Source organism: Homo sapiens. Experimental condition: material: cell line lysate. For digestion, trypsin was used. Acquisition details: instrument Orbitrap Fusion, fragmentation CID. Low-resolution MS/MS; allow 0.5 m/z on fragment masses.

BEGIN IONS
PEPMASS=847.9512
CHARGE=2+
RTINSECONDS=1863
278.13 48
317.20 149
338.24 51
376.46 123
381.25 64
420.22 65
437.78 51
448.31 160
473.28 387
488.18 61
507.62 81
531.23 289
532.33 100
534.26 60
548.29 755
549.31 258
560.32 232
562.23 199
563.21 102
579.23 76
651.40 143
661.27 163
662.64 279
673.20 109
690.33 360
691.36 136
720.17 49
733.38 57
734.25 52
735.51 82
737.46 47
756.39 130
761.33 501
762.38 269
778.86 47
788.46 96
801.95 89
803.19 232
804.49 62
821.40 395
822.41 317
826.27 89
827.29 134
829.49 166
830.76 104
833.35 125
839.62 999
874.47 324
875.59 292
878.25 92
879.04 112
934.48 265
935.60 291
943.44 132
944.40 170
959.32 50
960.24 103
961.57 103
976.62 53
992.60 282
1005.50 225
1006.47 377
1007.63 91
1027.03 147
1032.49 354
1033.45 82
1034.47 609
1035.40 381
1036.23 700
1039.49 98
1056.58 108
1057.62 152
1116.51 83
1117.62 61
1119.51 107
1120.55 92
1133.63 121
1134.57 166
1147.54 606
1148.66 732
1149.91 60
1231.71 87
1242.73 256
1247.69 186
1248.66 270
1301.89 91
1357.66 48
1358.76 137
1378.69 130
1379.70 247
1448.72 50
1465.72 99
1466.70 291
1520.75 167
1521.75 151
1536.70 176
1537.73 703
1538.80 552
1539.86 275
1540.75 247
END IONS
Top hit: [TMT6plex]-SMNQAIC[Carbamidomethyl]IPLYR
Match probability: 99%
Could also be: none found
Calculated mass: 1693.8847 Da
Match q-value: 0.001
Protein: Anaphase-promoting complex subunit 4 (ANAPC4, Q9UJX5)
Protein positions: 547-558
Species: Homo sapiens
Neutral mass: 1693.888 Da
Order taken from the database: P9-L10
What each peak is:
548.29 y4
1034.47 b7
1147.54 b8
761.33 b5
821.40 y6
1035.40 b7 isotope
690.33 b4
874.47 b6
531.23 y4-NH3
762.38 b5 isotope
934.48 y7
549.31 y4 isotope
1005.50 y8
562.23 b3
1247.69 y10
1520.75 b11
661.27 y5
448.31 b2
1521.75 b11 isotope
317.20 b1
691.36 b4 isotope
1378.69 y11
1133.63 y9
673.20 b4-NH3
532.33 y4-NH3 isotope
1116.51 y9-NH3
420.22 a2
804.49 y6-NH3
1117.62 y9-NH3 isotope
534.26 a3
733.38 a5
338.24 y2
1357.66 b10